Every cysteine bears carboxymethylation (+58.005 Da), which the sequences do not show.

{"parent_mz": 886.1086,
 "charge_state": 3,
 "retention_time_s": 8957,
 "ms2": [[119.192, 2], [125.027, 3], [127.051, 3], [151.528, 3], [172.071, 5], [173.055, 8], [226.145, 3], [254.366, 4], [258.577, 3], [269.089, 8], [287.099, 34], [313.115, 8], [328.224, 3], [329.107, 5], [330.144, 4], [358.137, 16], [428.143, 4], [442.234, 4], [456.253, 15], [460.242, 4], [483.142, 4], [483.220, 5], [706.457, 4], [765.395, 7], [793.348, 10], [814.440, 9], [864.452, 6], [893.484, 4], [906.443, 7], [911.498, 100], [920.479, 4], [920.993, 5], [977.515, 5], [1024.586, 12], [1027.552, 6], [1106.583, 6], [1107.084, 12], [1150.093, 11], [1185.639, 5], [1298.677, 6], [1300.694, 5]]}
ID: DGNASGTTLLEALDCILPPTRPTDK (prob. 90%)
Mods: only the fixed ones
Formula: C112H186N30O42S
Explained intensity: 74%
Cleavages seen: 11 of 24
Observed mass: 2655.304 Da
Peak assignments: y(4) = 460.242, y(7) = 814.440, y(8) = 911.498, y(8)++ = 456.253, y(9) = 1024.586, y(11) = 1298.677, y(16)++ = 920.479, y(18)++ = 1027.552, y(20)++ = 1106.583, y(21)++ = 1150.093, b(2) = 173.055, b(3) = 287.099, b(4) = 358.137, y(4)-H2O = 442.234, y(8)-H2O = 893.484, b(3)-H2O = 269.089, b(5)-NH3 = 428.143, a(4) = 330.144, int. GN = 172.071, int. TLL = 328.224, y(20)++ 13C = 1107.084

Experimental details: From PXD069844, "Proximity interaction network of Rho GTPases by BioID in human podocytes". The sample analysed here came from Homo sapiens. Recorded for this sample: material: immortalized podocytes, streptavidin pulldown. Proteolysis was carried out with trypsin. The mass spectrometer was Orbitrap Fusion.